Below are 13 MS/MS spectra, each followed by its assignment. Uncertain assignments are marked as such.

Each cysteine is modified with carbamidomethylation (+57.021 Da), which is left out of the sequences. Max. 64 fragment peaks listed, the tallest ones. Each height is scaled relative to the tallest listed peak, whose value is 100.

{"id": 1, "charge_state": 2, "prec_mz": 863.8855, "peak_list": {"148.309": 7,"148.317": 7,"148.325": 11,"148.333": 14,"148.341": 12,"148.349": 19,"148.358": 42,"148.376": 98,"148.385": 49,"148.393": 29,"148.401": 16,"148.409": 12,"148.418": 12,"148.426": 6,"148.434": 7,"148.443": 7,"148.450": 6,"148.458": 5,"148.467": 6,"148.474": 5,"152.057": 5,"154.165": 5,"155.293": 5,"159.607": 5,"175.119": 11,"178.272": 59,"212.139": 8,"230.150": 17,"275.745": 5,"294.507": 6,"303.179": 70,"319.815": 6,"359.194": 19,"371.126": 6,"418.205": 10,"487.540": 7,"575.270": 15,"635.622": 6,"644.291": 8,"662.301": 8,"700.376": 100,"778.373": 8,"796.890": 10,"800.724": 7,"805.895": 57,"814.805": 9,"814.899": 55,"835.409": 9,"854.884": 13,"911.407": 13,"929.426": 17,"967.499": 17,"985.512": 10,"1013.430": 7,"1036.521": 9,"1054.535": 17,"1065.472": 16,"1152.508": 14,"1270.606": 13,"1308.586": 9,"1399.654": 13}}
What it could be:
1. TKETDSPST[Phospho]PGKDQR, 0.85
2. TKETDSPS[Phospho]TPGKDQR, 0.15
Modifications: phosphorylation on T9 | Error: -0.4 ppm | Bond coverage: 8 of 14
Peak assignments under the best match: 700.38 [y(6)], 303.18 [y(2)], 814.90 [p-H3PO4^2], 359.19 [b(3)], 1054.54 [y(10)-H3PO4], 967.50 [y(9)-H3PO4], 929.43 [b(9)-H3PO4], 230.15 [b(2)], 1065.47 [y(9)], 575.27 [b(5)], 1152.51 [y(10)], 1399.65 [y(13)-H3PO4], 1270.61 [y(12)-H3PO4], 854.88 [p-H2O^2], 175.12 [y(1)], 418.21 [y(3)], 212.14 [b(2)-H2O], 644.29 [b(6)-H2O], 662.30 [b(6)]

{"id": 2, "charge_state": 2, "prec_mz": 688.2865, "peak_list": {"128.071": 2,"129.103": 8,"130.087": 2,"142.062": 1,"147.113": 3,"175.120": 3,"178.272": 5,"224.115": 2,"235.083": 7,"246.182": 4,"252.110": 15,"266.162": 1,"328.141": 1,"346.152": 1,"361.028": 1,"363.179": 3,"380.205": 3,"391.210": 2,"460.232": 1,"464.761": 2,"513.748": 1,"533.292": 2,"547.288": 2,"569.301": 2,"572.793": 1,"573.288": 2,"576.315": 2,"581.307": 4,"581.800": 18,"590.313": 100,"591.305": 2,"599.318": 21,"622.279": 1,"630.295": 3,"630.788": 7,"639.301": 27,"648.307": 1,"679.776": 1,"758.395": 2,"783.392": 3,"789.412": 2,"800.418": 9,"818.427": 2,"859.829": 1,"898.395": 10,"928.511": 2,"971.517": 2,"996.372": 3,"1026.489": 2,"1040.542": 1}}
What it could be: unknown

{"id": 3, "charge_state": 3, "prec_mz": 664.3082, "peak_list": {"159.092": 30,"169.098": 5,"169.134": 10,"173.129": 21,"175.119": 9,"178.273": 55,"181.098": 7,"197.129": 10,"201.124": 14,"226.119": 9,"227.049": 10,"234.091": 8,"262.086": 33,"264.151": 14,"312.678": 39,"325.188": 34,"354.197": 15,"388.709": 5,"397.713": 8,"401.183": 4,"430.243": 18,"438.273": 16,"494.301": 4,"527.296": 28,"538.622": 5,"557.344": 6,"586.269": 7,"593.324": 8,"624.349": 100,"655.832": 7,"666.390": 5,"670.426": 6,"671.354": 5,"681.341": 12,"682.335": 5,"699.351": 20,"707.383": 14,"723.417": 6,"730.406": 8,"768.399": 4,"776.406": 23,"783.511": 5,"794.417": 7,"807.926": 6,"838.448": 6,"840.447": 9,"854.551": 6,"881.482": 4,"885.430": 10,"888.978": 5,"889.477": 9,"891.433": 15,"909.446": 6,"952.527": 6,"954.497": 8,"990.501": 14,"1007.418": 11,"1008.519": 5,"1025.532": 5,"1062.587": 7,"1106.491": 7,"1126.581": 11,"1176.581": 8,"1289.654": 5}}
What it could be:
1. TCPVQLWVDST[Phospho]PPPGTR, 0.95
Modifications: phosphorylation on T11 | Error: +0.4 ppm | Bond coverage: 9 of 16
Peak assignments: 624.35 [y(6)], 312.68 [y(6)^2], 325.19 [internal PVQ], 262.09 [b(2)], 159.09 [immonium W], 527.30 [y(5)], 699.35 [b(6)], 430.24 [y(4)], 438.27 [internal PVQL], 354.20 [y(7)-H3PO4^2], 707.38 [y(7)-H3PO4], 264.15 [y(5)^2], 681.34 [b(6)-H2O], 1007.42 [y(9)], 885.43 [b(7)], 169.13 [internal PV-CO], 197.13 [internal PV], 175.12 [y(1)], 397.71 [y(8)-H3PO4^2], 234.09 [a(2)], 794.42 [y(8)-H3PO4], 586.27 [b(5)], 1106.49 [y(10)], 723.42 [internal PVQLWV], 909.45 [y(9)-H3PO4], 671.35 [a(6)], 1008.52 [y(10)-H3PO4], 682.34 [b(6)-H2O M+1], 401.18 [internal WVD]

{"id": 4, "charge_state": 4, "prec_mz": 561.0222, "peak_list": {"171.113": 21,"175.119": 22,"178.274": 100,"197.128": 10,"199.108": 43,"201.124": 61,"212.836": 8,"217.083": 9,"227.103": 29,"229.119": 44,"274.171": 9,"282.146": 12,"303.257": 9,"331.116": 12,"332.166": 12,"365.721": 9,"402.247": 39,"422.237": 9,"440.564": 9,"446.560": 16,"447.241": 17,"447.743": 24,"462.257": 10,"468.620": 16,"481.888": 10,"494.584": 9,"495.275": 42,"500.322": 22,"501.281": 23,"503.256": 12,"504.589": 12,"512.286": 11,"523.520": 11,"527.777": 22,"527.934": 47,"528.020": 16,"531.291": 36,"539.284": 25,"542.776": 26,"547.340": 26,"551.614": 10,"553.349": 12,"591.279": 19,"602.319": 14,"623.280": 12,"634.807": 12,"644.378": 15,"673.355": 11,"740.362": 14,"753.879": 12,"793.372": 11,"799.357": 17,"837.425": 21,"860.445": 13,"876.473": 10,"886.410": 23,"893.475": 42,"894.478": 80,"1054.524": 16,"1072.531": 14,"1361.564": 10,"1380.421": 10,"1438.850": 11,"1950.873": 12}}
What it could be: none found

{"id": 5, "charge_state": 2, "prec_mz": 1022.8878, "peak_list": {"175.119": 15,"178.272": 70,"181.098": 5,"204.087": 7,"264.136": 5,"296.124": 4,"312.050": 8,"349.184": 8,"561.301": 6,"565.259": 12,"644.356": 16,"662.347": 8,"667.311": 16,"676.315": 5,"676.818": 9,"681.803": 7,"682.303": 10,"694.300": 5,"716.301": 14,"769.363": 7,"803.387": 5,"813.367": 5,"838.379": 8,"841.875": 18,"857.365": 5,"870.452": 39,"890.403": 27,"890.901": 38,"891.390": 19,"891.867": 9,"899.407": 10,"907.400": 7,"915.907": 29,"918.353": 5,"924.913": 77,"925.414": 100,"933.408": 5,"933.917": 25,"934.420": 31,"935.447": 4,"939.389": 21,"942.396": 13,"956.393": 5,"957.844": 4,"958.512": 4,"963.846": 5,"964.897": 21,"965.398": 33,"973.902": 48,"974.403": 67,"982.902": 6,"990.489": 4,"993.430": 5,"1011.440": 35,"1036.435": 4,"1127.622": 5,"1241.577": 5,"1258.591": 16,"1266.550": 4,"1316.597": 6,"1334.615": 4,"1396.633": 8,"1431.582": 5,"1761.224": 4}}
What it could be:
1. S[Phospho]PGYEPRS[Phospho]PGYESESSR, 0.99
Modifications: phosphorylation on S1 and phosphorylation on S8 | Error: -0.1 ppm | Bond coverage: 8 of 16
Peak assignments: 974.40 [p-H3PO4^2 M+1], 973.90 [p-H3PO4^2], 890.90 [y(16)-H3PO4^2 M+1], 1011.44 [y(9)], 890.40 [y(16)-H3PO4^2], 939.39 [y(16)^2], 891.39 [y(16)-H3PO4^2 M+2], 841.88 [y(15)-H3PO4^2], 667.31 [y(12)-H3PO4^2], 175.12 [y(1)], 716.30 [y(12)^2], 565.26 [y(5)], 349.18 [y(3)], 769.36 [b(7)-H3PO4], 1431.58 [y(12)], 857.37 [y(7)], 813.37 [y(14)-H3PO4^2], 694.30 [y(6)], 993.43 [y(9)-H2O]

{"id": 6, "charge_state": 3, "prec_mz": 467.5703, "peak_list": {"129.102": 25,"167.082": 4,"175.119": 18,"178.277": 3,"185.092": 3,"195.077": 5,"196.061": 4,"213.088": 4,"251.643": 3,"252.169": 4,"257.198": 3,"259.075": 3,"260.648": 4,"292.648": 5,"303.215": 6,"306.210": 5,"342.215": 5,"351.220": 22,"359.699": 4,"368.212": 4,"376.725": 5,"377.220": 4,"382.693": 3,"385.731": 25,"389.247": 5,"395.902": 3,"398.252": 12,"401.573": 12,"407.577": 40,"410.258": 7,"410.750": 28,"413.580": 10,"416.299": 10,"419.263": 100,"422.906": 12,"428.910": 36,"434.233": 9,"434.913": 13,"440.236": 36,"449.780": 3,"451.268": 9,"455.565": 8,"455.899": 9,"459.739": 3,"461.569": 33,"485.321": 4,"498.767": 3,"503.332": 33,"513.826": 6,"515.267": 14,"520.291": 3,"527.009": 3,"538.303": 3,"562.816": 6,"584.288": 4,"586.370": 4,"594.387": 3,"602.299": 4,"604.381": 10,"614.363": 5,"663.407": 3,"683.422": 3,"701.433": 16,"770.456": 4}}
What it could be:
1. EM[Oxidation]KKS[Phospho]PTSLKR, 0.99
Modifications: oxidation on M2 and phosphorylation on S5 | Error: -0.3 ppm | Bond coverage: 8 of 10
Peak assignments: 461.57 [p-H2O^3], 503.33 [y(4)], 385.73 [y(7)-H3PO4^2], 351.22 [y(6)^2], 175.12 [y(1)], 701.43 [y(6)], 515.27 [b(4)-H2O], 434.91 [p-H3PO4^3], 604.38 [y(5)], 416.30 [y(3)], 562.82 [y(9)^2], 513.83 [y(9)-H3PO4^2], 303.22 [y(2)], 342.22 [y(6)-H2O^2], 770.46 [y(7)-H3PO4], 602.30 [b(5)-H3PO4], 213.09 [b(2)-CH4SO], 485.32 [y(4)-H2O], 586.37 [y(5)-H2O], 252.17 [y(4)^2], 449.78 [y(8)-H3PO4^2], 259.08 [b(2)-H2O], 498.77 [y(8)^2], 683.42 [y(6)-H2O]

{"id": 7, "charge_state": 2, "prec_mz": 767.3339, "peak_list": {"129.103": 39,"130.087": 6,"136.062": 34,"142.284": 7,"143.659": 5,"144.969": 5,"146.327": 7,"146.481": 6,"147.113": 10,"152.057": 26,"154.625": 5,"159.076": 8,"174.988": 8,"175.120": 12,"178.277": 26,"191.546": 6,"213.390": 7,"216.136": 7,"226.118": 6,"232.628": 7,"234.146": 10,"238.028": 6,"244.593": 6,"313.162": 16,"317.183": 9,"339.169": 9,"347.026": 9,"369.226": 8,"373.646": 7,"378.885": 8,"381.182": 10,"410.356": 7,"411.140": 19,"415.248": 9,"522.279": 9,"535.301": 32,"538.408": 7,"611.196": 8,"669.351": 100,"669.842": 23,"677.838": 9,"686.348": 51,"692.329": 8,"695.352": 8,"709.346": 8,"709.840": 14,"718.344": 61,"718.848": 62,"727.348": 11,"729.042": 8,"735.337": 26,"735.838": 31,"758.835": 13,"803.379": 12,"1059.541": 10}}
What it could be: unidentified

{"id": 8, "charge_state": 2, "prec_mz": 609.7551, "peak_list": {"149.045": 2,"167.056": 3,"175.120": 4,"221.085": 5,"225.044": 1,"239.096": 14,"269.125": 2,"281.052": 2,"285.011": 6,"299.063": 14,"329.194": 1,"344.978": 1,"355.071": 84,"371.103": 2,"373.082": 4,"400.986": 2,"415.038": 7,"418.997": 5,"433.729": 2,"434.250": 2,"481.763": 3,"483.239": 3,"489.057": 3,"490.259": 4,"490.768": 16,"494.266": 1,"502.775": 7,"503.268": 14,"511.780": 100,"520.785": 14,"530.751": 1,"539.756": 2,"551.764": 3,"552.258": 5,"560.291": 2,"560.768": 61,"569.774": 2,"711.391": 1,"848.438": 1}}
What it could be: no peptide assigned

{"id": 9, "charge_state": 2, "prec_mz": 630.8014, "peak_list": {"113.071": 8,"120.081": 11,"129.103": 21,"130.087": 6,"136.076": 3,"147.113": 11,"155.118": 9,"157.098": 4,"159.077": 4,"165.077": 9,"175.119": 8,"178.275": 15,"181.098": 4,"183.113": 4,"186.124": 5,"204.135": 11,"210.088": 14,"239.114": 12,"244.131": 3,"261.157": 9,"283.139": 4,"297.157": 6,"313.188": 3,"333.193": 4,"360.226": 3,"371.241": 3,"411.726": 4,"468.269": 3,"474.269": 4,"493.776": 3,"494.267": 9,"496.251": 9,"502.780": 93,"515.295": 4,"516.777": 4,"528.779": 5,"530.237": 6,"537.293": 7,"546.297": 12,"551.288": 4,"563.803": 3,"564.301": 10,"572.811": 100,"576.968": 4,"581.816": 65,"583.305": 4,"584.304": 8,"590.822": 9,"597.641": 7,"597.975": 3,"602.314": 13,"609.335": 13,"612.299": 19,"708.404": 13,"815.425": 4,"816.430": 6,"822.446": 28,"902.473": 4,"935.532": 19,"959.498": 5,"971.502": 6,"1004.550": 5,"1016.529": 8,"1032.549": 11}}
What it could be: unassigned

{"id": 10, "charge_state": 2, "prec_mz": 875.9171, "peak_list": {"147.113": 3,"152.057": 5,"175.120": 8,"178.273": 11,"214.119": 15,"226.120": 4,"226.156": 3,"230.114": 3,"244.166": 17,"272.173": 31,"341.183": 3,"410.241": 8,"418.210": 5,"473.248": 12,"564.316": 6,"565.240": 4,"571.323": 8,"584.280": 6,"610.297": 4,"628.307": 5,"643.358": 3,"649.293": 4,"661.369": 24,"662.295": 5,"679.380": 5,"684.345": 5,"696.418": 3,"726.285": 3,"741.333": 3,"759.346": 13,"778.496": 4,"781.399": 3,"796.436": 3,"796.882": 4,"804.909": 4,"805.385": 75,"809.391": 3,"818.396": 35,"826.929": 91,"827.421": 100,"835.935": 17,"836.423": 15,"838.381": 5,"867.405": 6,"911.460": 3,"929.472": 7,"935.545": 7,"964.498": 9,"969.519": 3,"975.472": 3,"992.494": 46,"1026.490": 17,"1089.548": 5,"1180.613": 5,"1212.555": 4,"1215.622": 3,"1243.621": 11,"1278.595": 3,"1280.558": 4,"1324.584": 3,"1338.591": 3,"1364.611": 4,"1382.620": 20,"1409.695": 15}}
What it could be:
1. TQSRPGGPPNPPGPS[Phospho]PK, 0.99
Modifications: phosphorylation on S15 | Error: -0.2 ppm | Bond coverage: 10 of 16
Peak assignments: 827.42 [p-H3PO4^2 M+1], 826.93 [p-H3PO4^2], 992.49 [b(10)], 661.37 [y(7)-H3PO4], 244.17 [y(2)], 1409.70 [b(15)-H3PO4], 759.35 [y(7)], 473.25 [b(4)], 1243.62 [b(13)], 964.50 [a(10)], 410.24 [y(4)-H3PO4], 564.32 [y(6)-H3PO4], 867.41 [p-NH3^2], 1089.55 [b(11)], 684.35 [b(7)], 1180.61 [y(13)-H3PO4], 662.30 [y(6)], 565.24 [y(5)], 610.30 [b(6)-NH3], 226.16 [y(2)-H2O], 230.11 [b(2)], 741.33 [y(7)-H2O], 969.52 [y(10)-H3PO4], 1278.60 [y(13)], 147.11 [y(1)], 781.40 [b(8)], 1215.62 [a(13)], 975.47 [b(10)-NH3]

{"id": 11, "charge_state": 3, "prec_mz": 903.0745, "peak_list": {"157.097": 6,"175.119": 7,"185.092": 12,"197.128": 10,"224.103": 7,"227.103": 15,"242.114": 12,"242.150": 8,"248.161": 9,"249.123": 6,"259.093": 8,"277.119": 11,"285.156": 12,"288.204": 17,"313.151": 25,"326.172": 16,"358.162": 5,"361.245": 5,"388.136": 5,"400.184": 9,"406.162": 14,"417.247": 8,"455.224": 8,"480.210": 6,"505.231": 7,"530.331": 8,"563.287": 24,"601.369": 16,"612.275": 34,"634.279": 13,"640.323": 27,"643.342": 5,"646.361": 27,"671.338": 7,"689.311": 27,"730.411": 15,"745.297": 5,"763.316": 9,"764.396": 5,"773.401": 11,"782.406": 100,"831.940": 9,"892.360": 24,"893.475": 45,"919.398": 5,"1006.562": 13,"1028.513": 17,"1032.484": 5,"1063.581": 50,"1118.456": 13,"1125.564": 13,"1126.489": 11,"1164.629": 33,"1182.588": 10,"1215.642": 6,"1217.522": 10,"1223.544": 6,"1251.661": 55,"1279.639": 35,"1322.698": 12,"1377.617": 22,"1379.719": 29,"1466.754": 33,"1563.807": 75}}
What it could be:
1. FEEVEEEPEVIPGPPSES[Phospho]PGMLTK, 0.85
2. FEEVEEEPEVIPGPPS[Phospho]ESPGMLTK, 0.15
Modifications: phosphorylation on S18 | Error: -0.2 ppm | Bond coverage: 14 of 23
Peak assignments under the best match: 1279.64 [y(13)-H3PO4], 612.28 [y(11)^2], 646.36 [y(6)], 640.32 [y(13)-H3PO4^2], 689.31 [y(13)^2], 563.29 [y(11)-H3PO4^2], 892.36 [b(7)], 1377.62 [y(13)], 1028.51 [y(10)-H3PO4], 326.17 [internal PEV], 406.16 [b(3)], 634.28 [b(5)], 1125.56 [y(11)-H3PO4], 1118.46 [b(9)], 277.12 [b(2)], 1126.49 [y(10)], 1217.52 [b(10)], 1182.59 [y(12)-H3PO4], 763.32 [b(6)], 248.16 [y(2)], 505.23 [b(4)], 249.12 [a(2)], 1223.54 [y(11)], 388.14 [internal EEE], 361.25 [y(3)], 358.16 [internal EEV]

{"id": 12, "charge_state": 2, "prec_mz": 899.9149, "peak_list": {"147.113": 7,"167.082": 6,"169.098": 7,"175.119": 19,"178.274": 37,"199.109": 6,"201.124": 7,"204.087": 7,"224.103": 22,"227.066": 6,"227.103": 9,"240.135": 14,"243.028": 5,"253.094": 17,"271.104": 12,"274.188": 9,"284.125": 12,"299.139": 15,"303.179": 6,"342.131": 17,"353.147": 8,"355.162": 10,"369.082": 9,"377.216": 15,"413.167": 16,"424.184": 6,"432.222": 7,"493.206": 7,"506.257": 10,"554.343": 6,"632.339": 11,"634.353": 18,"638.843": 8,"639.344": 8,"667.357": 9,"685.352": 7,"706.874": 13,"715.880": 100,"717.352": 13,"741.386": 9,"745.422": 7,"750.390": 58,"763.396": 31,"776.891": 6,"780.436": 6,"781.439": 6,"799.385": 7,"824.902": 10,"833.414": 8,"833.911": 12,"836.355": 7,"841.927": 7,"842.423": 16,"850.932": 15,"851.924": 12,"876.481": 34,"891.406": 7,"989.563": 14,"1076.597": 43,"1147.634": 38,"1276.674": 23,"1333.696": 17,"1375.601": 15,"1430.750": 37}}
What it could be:
1. NSS[Phospho]PGEASLLEKETTR, 0.98
Modifications: phosphorylation on S3 | Error: +0.4 ppm | Bond coverage: 13 of 15
Peak assignments: 715.88 [y(13)^2], 750.39 [y(14)-H3PO4^2], 1076.60 [y(9)], 1147.63 [y(10)], 1430.75 [y(13)], 876.48 [y(7)], 763.40 [y(6)], 1276.67 [y(11)], 175.12 [y(1)], 634.35 [y(5)], 1333.70 [y(12)], 850.93 [p-H3PO4^2], 377.22 [y(3)], 989.56 [y(8)], 706.87 [y(13)-H2O^2], 284.13 [internal PGE], 271.10 [b(3)-H3PO4], 355.16 [internal PGEA], 506.26 [y(4)], 369.08 [b(3)], 667.36 [y(12)^2], 639.34 [y(11)^2 M+1], 638.84 [y(11)^2], 891.41 [p-NH3^2], 201.12 [internal SL], 799.39 [y(14)^2]

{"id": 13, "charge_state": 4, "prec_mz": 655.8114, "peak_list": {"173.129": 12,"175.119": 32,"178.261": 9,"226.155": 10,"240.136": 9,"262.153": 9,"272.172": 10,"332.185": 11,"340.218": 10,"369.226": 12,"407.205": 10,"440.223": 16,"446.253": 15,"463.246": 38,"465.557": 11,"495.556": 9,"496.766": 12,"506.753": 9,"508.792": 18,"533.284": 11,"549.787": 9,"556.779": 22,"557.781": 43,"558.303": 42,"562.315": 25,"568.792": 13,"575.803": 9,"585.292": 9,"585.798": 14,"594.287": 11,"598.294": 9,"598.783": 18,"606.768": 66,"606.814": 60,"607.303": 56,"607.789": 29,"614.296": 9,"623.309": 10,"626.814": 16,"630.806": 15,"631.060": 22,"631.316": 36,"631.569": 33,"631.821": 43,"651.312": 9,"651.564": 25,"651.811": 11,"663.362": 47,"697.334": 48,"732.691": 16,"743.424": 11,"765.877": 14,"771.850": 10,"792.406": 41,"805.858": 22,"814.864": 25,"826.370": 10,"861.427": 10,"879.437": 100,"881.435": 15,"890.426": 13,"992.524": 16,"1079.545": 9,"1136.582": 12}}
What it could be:
1. TPKHS[Phospho]PIKEEPCGSLSETVCKR, 0.65
2. T[Phospho]PKHSPIKEEPCGSLSETVCKR, 0.30
Peak assignments under the best match: 879.44 [y(7)], 697.33 [y(12)^2], 663.36 [y(5)], 631.82 [p-H3PO4^4 M+2], 792.41 [y(6)], 463.25 [y(3)], 631.32 [p-H3PO4^4], 631.57 [p-H3PO4^4 M+1], 175.12 [y(1)], 651.56 [p-NH3^4], 814.86 [b(14)^2], 562.32 [y(4)], 805.86 [b(14)-H2O^2], 992.52 [y(8)], 440.22 [y(7)^2], 446.25 [b(4)-H2O], 765.88 [b(14)-H3PO4^2], 568.79 [y(10)^2], 890.43 [y(15)^2], 496.77 [y(8)^2], 1136.58 [y(10)], 332.19 [y(5)^2], 533.28 [b(5)-H3PO4], 743.42 [b(7)-H3PO4], 651.81 [p-NH3^4 M+1], 226.16 [internal PK], 861.43 [y(7)-H2O], 826.37 [y(14)^2], 614.30 [b(10)^2], 1079.55 [y(9)], 495.56 [b(12)^3], 651.31 [p-H2O^4]

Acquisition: Species in the dataset: Saccharomyces cerevisiae and Homo sapiens. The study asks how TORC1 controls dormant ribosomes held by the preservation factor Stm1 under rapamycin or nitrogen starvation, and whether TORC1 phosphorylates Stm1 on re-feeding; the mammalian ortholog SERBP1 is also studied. Instrument used: Orbitrap Fusion Lumos.